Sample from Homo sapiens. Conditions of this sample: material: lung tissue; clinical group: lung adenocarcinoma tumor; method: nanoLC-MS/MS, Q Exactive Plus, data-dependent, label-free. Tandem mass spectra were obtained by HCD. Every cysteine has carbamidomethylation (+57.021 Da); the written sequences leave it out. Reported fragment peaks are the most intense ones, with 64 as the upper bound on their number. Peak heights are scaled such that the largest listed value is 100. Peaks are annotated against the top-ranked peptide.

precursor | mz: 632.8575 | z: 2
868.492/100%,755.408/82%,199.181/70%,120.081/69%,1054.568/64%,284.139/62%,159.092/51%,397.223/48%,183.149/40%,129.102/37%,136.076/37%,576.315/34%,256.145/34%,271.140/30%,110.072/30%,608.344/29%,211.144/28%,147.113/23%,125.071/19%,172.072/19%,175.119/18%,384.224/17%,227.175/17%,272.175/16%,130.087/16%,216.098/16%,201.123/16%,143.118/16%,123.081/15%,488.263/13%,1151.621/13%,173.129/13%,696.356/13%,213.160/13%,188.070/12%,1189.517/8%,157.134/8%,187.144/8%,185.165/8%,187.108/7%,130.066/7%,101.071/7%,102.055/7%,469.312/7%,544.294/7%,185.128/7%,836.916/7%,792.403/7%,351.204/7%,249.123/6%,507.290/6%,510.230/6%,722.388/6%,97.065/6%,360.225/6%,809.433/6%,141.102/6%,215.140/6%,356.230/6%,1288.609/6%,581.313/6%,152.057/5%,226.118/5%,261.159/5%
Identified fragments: [(147.113, "y1"), (360.225, "y3"), (507.290, "y4"), (608.344, "y5"), (755.408, "y6"), (868.492, "y7"), (1054.568, "y8"), (1151.621, "y9"), (576.315, "y9 2+"), (211.144, "b2"), (397.223, "b3"), (129.102, "y1-H2O"), (130.087, "y1-NH3"), (183.149, "a2"), (249.123, "int(FT)"), (256.145, "int(PW-CO)"), (261.159, "int(LF)"), (284.139, "int(PW)"), (510.230, "int(FTFN)"), (544.294, "int(PWLF)"), (792.403, "int(PWLFTF)"), (120.081, "F immonium"), (159.092, "W immonium")]
Assignment: LPWLFTFNVK [0.99]
Modified residues: none
Chemical formula: C65H93N13O13
Monoisotopic mass: 1263.7016 Da
Precursor mass error: -0.9 ppm
Intensity explained: 59%
Neutral mass: 1263.700 Da